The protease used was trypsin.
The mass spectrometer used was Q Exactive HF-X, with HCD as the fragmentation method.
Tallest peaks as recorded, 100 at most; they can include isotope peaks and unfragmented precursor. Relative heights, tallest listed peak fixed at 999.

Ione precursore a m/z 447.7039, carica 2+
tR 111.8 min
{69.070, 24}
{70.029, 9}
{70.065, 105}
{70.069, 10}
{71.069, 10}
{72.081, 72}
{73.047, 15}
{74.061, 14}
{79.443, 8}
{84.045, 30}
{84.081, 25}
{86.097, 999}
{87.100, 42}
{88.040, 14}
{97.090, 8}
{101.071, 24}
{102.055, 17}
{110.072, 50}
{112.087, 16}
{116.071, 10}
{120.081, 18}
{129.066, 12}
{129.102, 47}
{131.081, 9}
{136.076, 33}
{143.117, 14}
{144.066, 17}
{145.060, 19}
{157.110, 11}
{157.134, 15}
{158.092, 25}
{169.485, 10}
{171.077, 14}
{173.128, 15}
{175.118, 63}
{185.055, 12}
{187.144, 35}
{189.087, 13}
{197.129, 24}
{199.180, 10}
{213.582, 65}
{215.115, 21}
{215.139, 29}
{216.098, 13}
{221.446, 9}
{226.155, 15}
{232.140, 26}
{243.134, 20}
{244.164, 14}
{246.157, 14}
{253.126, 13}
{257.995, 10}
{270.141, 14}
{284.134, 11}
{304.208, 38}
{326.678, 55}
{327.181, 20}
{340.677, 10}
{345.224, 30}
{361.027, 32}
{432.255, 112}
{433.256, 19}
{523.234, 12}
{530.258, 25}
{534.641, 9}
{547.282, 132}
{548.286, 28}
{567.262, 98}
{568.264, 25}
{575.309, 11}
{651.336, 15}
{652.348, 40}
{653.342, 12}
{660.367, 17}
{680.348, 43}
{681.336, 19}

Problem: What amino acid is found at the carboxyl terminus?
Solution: R = arginine.

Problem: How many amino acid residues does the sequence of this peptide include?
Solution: 8 residues in total.

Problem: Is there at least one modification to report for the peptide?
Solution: Yes. Reportable: carboxymethylation on C3.

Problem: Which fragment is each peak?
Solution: [(86.097, "immonium L/I"), (547.282, "y(5)"), (432.255, "y(4)"), (72.081, "immonium V"), (175.118, "y(1)"), (87.100, "immonium L/I 13C"), (345.224, "y(3)"), (548.286, "y(5) 13C"), (232.140, "y(2)"), (158.092, "y(1)-NH3"), (530.258, "y(5)-NH3"), (215.115, "y(2)-NH3"), (433.256, "y(4) 13C"), (112.087, "immonium R-NH3"), (88.040, "immonium D"), (157.110, "y(1)-H2O")]

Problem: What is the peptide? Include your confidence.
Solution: SVC[Carboxymethyl]DSLGR
Confidence in the match: 98%
Runners-up: none in contention

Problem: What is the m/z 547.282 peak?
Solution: The peak at m/z 547.282 is assigned to y(5), which represents the last 5 residues (DSLGR), charge 1+.

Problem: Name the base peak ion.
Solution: m/z 86.097 is immonium L/I: the immonium ion of leucine or isoleucine.

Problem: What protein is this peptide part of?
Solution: Acrosin-binding protein (ACRBP, F7ISW5, Callithrix jacchus), residues 325 to 332.

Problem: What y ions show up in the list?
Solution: y1, y2, y3, y4 and y5.